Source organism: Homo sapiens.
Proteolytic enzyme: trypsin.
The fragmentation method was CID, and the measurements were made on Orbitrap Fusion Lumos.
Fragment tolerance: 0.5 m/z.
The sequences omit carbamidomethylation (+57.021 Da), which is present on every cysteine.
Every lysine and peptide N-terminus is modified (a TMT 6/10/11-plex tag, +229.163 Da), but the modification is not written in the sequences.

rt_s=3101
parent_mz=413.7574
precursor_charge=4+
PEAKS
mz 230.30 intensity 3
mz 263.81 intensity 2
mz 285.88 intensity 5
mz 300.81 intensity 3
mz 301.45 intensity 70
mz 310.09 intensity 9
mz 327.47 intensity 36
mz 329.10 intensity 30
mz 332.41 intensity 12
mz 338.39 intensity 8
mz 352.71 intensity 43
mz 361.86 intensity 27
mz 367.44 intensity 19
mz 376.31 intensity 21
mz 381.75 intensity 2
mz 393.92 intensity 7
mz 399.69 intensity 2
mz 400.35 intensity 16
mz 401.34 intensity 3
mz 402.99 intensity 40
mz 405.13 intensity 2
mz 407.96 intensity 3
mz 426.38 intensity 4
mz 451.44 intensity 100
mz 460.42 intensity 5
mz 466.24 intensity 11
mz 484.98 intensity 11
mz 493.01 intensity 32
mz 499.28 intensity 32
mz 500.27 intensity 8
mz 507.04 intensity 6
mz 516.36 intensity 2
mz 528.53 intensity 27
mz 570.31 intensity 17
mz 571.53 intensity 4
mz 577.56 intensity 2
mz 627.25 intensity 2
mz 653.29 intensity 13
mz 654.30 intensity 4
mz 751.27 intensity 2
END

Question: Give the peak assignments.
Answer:
  402.99 y3++ +AKK
  451.44 y4++ +P
  301.45 y4+++
  361.86 y5+++ +T[+79.9663]
  577.56 y6++ +A
  329.10 b1 +V
  400.35 b2 +A
  499.28 b3 +V
  570.31 b4 +A
  285.88 b4++
  751.27 b5 +T[+79.9663]
  460.42 b7++ +PA
  493.01 y5-H3PO4++
  528.53 y6-H3PO4++
  327.47 b5-H3PO4++
  367.44 y2++ or b5-H2O++
  376.31 y1 or b5++
  653.29 b5-H3PO4 or y8-H2O++
  401.34 b2 13C
  500.27 b3 13C

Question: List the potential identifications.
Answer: VAVAT[+79.9663]PAKK
Match confidence: 99%
Runners-up: -

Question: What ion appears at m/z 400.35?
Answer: At m/z 400.35 the ion is b2, which denotes the first 2 residues (VA), charge 1+.

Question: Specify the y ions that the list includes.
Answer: y3, y4, y5 and y6.

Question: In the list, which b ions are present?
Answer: b1, b2, b3, b4, b5 and b7.

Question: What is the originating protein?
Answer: Nucleolin (NCL, P19338), residues 72 to 80.